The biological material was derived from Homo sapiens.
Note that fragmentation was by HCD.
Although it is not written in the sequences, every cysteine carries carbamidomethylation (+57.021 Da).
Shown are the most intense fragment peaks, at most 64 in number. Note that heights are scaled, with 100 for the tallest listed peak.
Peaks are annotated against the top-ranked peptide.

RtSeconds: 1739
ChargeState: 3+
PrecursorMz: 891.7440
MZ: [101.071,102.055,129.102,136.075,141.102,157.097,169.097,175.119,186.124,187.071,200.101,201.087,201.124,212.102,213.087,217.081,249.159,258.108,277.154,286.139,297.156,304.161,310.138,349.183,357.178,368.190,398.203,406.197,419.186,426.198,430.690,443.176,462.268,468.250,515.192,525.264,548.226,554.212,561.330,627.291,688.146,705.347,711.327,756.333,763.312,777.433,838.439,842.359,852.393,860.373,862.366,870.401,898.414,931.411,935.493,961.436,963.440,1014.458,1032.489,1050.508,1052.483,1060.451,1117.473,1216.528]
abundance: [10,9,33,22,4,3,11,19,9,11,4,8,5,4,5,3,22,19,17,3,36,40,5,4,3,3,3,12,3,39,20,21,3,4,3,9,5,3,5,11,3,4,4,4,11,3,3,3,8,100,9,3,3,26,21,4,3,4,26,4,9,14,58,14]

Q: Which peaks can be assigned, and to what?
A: 175.12 y1, 304.16 y2, 419.19 y3, 548.23 y4, 763.31 y6, 860.37 y7, 430.69 y7^2, 931.41 y8, 1060.45 y9, 1117.47 y10, 1216.53 y11, 277.15 b2, 406.20 b3, 1032.49 b9, 842.36 y7-18, 249.16 a2, 129.10 internal VG-28, 141.10 internal AP-28, 157.10 internal VG, 169.10 internal AP, 187.07 internal GE, 200.10 internal AQ, 201.09 internal EA, 258.11 internal QE, 286.14 internal EVG, 297.16 internal PAQ, 357.18 internal QEV, 368.19 internal APAQ, 426.20 internal PAQE, 443.18 internal PTED, 525.26 internal PAQEV, 101.07 Imm-Q, 102.06 Imm-E, 136.08 Imm-Y

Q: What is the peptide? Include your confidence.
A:
* YLEPTEDLAPAQEVGEAPSQEDER (firm, 99%)

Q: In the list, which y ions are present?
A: y1, y2, y3, y4, y6, y7, y8, y9, y10 and y11.

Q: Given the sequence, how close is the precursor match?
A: m/z (calc) = 891.7436; error = +0.5 ppm.